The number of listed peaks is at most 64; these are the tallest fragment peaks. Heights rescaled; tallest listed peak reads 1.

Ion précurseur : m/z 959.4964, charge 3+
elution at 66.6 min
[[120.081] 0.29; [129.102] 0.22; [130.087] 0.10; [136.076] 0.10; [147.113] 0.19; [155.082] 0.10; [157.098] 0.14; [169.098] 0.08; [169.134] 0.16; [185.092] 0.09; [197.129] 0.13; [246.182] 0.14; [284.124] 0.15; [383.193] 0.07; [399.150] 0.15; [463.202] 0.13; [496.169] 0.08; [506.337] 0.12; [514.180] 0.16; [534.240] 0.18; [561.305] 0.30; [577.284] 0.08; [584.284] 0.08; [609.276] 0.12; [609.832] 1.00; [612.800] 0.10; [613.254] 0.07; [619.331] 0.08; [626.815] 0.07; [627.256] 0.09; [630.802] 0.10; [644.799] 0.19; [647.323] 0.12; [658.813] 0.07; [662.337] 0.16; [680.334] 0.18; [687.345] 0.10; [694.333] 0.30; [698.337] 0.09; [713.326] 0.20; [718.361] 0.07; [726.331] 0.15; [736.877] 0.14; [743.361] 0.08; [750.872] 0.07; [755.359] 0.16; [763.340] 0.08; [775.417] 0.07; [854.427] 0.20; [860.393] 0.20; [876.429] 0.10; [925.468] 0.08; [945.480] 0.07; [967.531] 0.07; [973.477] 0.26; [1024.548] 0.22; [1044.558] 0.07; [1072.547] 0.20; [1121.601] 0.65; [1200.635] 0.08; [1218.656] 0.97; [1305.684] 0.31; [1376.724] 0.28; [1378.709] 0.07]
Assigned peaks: y1 +K = 147.11, y2 +V = 246.18, y4 +FL = 506.34, y9 = 967.53, y10 +G = 1024.55, y11 +P = 1121.60, y11^2+ = 561.31, y12 +P = 1218.66, y12^2+ = 609.83, y13 +S = 1305.68, y14 +A = 1376.72, b2 +VP = 197.13, b4 +GE = 383.19, b6 +DD = 613.25, b7 +L = 726.33, b8 +K = 854.43, b12^2+ = 658.81, b13^2+ +A = 694.33, b14^2+ +I = 750.87, y1-H2O = 129.10, y1-NH3 = 130.09, y12-H2O = 1200.64, a2 = 169.13, a7 = 698.34, int(PG) = 155.08, int(SP-CO) = 157.10, int(PA) = 169.10, int(SP) = 185.09, int(PGE) = 284.12, int(PGED) = 399.15, int(PAFM[+15.9949]) = 463.20, int(PGEDD) = 514.18, int(PAFM[+15.9949]A) = 534.24, int(PAFM[+15.9949]AI) = 647.32, imm(F) = 120.08
Candidate peptides:
* VPGEDDLKPAFM[+15.9949]AIASPPGGGAFEFLVK (probable, 90%)
Theoretical neutral mass: 2875.4466 Da
Share of listed intensity explained: 69%
Backbone bonds with an ion: 16 of 27
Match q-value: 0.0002
Observed mass: 2875.467 Da
Order taken from the database: V1-P2, G3-E4, P9-M12, G20-E24, F25-L26

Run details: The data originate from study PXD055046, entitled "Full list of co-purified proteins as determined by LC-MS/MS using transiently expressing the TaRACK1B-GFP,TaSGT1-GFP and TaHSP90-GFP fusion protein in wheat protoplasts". Species of origin: Triticum aestivum. GFP-tagged wheat proteins TaRACK1B, TaSGT1 and TaHSP90 were transiently expressed in wheat protoplasts and immunoprecipitated to identify their co-purifying interacting proteins by LC-MS/MS. Each run holds the pull-down of one bait protein. Sample details: material: protoplasts; genotype: transient expression of TaSGT1-GFP; treatment: bait TaSGT1-GFP; time: 16 h after transfection; extract: immunoprecipitation eluate. The digestion used trypsin. The fragments were produced by HCD.